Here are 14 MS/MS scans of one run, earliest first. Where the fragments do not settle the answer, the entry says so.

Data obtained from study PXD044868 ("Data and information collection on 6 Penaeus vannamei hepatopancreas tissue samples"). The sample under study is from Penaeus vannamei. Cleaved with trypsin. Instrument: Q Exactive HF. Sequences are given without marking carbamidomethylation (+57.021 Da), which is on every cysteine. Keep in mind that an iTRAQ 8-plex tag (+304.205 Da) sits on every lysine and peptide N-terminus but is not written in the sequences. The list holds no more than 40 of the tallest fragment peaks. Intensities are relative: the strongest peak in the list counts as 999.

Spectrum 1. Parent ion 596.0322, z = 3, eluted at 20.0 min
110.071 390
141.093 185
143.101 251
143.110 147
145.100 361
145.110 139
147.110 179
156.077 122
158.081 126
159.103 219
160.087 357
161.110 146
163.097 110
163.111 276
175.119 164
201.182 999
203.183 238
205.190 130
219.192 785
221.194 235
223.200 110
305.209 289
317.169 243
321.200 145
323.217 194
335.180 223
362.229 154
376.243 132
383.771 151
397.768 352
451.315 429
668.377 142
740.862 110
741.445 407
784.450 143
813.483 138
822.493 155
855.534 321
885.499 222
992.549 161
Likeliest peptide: GKPISEDK
Posterior probability: 0.90
Other candidates: none
Interpreted peaks: 451.315 y1 +K; 992.549 y6; 362.229 b1 +G; 397.768 b2²⁺ +K; 305.209 cleaved tag

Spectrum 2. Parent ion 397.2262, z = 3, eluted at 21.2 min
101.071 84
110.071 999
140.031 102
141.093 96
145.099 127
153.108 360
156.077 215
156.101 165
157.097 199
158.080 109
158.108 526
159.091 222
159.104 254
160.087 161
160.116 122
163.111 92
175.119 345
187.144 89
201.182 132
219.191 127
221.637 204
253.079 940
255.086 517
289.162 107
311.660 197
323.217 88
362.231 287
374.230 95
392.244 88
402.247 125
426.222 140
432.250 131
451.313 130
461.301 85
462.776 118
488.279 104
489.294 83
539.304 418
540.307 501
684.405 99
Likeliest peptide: HM[Oxidation]IEIAR
Posterior probability: 0.50
Other candidates: none
Interpreted peaks: 175.119 y1 +R; 488.279 y4 +EIA; 221.637 b1²⁺ +H; 684.405 y6-CH4SO; 110.071 imm H

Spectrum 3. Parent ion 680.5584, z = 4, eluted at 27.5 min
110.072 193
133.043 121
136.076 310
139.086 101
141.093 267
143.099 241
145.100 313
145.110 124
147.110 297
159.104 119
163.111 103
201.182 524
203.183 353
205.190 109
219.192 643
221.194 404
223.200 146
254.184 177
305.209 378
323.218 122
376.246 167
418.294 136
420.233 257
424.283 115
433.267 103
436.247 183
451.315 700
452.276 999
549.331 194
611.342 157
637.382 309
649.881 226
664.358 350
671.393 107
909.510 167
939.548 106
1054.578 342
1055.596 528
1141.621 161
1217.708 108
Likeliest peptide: GDSCPDGHPCPSIYTCCK
Posterior probability: 0.60
Other candidates: none
Interpreted peaks: 451.315 y1 +K; 611.342 y2 +C; 110.072 imm H; 133.043 imm C(cam); 136.076 imm Y

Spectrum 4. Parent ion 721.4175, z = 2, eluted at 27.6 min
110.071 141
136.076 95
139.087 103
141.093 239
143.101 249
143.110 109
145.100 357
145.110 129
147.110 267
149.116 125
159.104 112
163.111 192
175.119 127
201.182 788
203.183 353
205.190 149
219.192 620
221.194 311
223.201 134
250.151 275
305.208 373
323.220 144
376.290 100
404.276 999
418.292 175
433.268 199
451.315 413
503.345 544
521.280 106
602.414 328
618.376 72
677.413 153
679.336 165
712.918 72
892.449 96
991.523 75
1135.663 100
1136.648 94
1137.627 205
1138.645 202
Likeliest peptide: QMDVNVK
Posterior probability: 0.90
Other candidates: none
Interpreted peaks: 451.315 y1 +K; 433.268 b1 +Q; 679.336 b3 +MD; 892.449 b5 +VN; 991.523 b6 +V

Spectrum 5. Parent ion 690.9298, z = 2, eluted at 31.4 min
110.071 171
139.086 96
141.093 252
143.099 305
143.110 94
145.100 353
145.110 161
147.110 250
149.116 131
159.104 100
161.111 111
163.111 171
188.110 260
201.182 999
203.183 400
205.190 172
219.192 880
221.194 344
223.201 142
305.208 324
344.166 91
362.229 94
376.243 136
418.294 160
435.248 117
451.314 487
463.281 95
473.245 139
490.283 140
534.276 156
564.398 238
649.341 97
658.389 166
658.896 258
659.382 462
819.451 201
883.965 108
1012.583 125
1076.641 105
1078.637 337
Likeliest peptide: DGGLAVLK
Posterior probability: 0.65
Other candidates: GQPMVLK, 0.25
Another sequence also explains some of the peaks.
Interpreted peaks (top candidate): 451.314 y1 +K; 564.398 y2 +L; 534.276 b3 +DGG

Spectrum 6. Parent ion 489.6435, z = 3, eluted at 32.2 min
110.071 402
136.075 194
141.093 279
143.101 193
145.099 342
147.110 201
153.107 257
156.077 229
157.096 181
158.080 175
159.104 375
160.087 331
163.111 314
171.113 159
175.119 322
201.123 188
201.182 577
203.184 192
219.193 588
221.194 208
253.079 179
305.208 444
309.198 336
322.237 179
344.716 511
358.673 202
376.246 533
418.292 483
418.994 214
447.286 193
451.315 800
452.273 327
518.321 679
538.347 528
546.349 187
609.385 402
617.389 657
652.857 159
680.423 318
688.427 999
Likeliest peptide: AAAVAVAASK
Posterior probability: 0.99
Other candidates: none
Interpreted peaks: 451.315 y1 +K; 538.347 y2 +S; 609.385 y3 +A; 680.423 y4 +A; 376.246 b1 +A; 447.286 b2 +A; 518.321 b3 +A; 617.389 b4 +V; 688.427 b5 +A

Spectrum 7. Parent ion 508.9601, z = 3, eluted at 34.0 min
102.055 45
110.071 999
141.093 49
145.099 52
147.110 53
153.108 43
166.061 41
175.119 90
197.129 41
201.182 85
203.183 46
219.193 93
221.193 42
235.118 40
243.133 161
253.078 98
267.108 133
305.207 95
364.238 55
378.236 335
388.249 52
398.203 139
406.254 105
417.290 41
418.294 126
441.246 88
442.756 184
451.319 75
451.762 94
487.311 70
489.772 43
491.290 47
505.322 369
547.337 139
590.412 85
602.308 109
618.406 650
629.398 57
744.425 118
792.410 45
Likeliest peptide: LEPHDEIVLR
Posterior probability: 0.99
Other candidates: none
Interpreted peaks: 175.119 y1 +R; 629.398 y5; 744.425 y6 +D; 441.246 y7²⁺ +H; 489.772 y8²⁺ +P; 418.294 b1 +L; 547.337 b2 +E; 102.055 imm E; 110.071 imm H

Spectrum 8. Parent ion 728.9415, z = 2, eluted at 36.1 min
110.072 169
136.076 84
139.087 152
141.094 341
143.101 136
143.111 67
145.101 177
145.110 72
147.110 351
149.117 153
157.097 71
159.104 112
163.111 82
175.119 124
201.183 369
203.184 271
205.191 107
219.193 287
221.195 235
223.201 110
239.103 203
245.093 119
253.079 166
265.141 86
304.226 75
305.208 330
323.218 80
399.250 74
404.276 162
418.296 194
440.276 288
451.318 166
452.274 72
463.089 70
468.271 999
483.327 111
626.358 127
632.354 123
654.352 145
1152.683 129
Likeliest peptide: ILSEATSK
Posterior probability: 0.90
Other candidates: none
Interpreted peaks: 451.318 y1 +K; 418.296 b1 +I

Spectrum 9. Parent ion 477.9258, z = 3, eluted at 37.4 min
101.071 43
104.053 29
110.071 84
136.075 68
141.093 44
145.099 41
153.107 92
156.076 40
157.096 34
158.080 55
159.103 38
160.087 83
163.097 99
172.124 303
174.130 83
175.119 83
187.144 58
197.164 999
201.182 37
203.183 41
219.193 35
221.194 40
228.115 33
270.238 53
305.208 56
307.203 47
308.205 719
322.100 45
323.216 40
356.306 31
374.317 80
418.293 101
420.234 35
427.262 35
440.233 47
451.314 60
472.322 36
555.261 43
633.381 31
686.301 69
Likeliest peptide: LQSIMDQHR
Posterior probability: 0.90
Other candidates: none
Interpreted peaks: 175.119 y1 +R; 440.233 y3 +QH; 555.261 y4 +D; 686.301 y5 +M; 418.293 b1 +L; 633.381 b3 +QS; 101.071 imm Q; 104.053 imm M; 110.071 imm H

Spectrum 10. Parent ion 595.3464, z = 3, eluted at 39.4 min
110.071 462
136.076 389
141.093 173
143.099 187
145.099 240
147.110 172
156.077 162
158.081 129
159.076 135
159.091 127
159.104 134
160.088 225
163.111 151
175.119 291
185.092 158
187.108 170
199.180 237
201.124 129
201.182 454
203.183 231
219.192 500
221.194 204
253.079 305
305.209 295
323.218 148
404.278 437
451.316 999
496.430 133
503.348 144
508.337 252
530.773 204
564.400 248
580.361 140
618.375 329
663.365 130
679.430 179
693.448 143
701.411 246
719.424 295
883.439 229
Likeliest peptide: VVDTVTGEDLK
Posterior probability: 0.99
Other candidates: none
Interpreted peaks: 451.316 y1 +K; 564.400 y2 +L; 679.430 y3 +D; 404.278 b1 +V; 503.348 b2 +V; 618.375 b3 +D; 719.424 b4 +T; 701.411 b4-H2O

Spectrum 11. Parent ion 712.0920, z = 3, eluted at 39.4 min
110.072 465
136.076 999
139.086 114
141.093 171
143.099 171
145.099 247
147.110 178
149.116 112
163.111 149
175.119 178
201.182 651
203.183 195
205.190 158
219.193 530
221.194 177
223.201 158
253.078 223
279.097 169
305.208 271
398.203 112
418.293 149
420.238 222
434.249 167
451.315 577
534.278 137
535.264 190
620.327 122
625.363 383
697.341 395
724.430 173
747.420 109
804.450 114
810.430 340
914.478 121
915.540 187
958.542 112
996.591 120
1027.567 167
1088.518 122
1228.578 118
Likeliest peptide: DDVIIIETARPVGK
Posterior probability: 0.70
Other candidates: none
Interpreted peaks: 451.315 y1 +K; 420.238 b1 +D; 535.264 b2 +D; 747.420 b4 +VI

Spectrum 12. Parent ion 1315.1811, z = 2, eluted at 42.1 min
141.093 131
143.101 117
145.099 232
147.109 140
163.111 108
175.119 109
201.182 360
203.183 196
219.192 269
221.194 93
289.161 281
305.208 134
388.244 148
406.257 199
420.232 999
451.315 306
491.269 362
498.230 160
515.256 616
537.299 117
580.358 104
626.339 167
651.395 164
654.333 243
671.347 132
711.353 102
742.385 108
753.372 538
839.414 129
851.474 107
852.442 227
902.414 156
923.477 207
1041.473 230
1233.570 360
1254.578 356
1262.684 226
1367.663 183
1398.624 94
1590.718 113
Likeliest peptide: TMTDVASEDIPSNLAEAEK
Posterior probability: 0.99
Other candidates: none
Interpreted peaks: 451.315 y1 +K; 580.358 y2 +E; 651.395 y3 +A; 851.474 y5 +AE; 1262.684 y9; 406.257 b1 +T; 537.299 b2 +M; 753.372 b4 +TD; 852.442 b5 +V; 923.477 b6 +A; 1254.578 b9 +SED; 1367.663 b10 +I

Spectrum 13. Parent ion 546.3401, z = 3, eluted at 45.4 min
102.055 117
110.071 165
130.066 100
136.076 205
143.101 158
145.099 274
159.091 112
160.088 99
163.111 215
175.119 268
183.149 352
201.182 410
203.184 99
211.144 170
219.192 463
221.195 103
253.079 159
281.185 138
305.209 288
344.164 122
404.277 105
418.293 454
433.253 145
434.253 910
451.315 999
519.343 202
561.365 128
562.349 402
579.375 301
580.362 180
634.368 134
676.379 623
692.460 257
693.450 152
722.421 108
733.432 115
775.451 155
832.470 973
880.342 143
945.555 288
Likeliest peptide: LEEVGILQK
Posterior probability: 0.99
Other candidates: none
Interpreted peaks: 451.315 y1 +K; 579.375 y2 +Q; 692.460 y3 +L; 418.293 b1 +L; 676.379 b3 +EE; 775.451 b4 +V; 832.470 b5 +G; 945.555 b6 +I; 561.365 y2-H2O; 562.349 y2-NH3; 519.343 a2; 102.055 imm E

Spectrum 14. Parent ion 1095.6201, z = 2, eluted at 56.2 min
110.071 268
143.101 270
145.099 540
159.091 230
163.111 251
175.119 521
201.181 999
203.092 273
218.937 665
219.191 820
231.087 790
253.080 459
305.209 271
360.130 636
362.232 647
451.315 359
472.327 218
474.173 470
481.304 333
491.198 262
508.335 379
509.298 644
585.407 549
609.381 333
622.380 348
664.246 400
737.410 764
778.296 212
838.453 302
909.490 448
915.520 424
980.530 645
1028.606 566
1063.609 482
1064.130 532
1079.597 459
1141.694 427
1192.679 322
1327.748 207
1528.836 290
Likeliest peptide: GFIDTAAVIEM[Oxidation]LTGK
Posterior probability: 0.99
Other candidates: none
Interpreted peaks: 451.315 y1 +K; 508.335 y2 +G; 609.381 y3 +T; 362.232 b1 +G; 509.298 b2 +F; 622.380 b3 +I; 737.410 b4 +D; 838.453 b5 +T; 909.490 b6 +A; 980.530 b7 +A; 1079.597 b8 +V; 1192.679 b9 +I; 481.304 a2; 1063.609 precursor-CH4SO²⁺; 305.209 cleaved tag